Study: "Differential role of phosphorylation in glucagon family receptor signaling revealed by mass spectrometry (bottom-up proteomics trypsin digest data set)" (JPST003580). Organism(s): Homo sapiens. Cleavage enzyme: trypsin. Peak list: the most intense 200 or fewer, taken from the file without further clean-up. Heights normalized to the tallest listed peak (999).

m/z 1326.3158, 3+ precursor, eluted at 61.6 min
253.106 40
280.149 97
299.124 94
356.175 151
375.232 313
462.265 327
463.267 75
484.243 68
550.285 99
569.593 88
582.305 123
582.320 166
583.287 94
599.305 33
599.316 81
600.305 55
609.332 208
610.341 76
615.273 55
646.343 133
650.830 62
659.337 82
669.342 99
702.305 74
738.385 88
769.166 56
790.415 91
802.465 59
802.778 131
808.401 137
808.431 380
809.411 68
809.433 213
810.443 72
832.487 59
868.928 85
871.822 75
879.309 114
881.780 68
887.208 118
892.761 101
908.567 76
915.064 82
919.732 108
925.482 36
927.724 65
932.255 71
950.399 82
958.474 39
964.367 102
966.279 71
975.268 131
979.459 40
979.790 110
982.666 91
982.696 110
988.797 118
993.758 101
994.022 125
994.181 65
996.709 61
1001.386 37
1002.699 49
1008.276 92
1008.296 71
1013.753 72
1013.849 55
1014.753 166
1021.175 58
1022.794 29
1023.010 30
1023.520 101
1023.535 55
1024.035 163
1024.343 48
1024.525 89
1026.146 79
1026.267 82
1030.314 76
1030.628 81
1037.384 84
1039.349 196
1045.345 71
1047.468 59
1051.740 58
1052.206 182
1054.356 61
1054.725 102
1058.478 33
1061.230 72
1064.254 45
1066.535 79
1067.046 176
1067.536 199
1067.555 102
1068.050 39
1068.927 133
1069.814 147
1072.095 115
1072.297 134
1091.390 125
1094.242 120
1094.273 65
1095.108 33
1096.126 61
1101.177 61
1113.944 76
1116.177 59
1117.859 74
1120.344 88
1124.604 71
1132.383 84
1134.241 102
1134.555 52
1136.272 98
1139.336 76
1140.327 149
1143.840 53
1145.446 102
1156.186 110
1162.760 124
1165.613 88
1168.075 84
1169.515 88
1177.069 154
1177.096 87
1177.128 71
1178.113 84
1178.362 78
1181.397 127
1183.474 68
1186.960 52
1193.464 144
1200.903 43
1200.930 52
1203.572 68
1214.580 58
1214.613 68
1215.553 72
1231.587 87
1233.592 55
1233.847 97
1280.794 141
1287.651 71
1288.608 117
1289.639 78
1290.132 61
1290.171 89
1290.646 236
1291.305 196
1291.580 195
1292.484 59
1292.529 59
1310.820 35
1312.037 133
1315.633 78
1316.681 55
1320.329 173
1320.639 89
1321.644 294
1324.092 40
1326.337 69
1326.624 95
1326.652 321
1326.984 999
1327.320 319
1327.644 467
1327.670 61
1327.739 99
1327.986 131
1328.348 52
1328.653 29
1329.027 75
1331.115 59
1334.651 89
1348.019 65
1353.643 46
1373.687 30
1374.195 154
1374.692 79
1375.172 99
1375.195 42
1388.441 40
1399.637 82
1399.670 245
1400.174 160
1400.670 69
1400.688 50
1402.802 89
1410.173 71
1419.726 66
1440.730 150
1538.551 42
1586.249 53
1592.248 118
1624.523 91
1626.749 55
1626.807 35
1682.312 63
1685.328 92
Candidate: [+57.0215]-QSVNISLSGC[+57.0215]QPAPEGYSPTLQWQQQQVAQFSTVR
Match probability: 40%
Other contenders: anything else - 60%
Neutral mass: 3975.926 Da
Peaks accounted for: 375.232: y3, 462.265: y4, 609.332: y5, 808.431: y7, 582.305: y10^2, 646.343: y11^2, 1419.726: y12, 1066.535: y18^2, 1289.639: y22^2, 1373.687: y24^2, 599.316: b5, 1231.587: b11, 1399.670: b13, 790.415: y7-H2O, 1168.075: y20-NH3^2, 925.482: b9-H2O, 1203.572: a11, 1320.329: precursor-H2O^3, 1320.639: precursor-NH3^3, 615.273: int PAPEGY, 463.267: y4 iso1, 809.433: y7 iso1, 810.443: y7 iso2, 1067.046: y18^2 iso1, 1067.555: y18^2 iso2, 1068.050: y18^2 iso3, 1290.132: y22^2 iso1, 1400.670: b13 iso1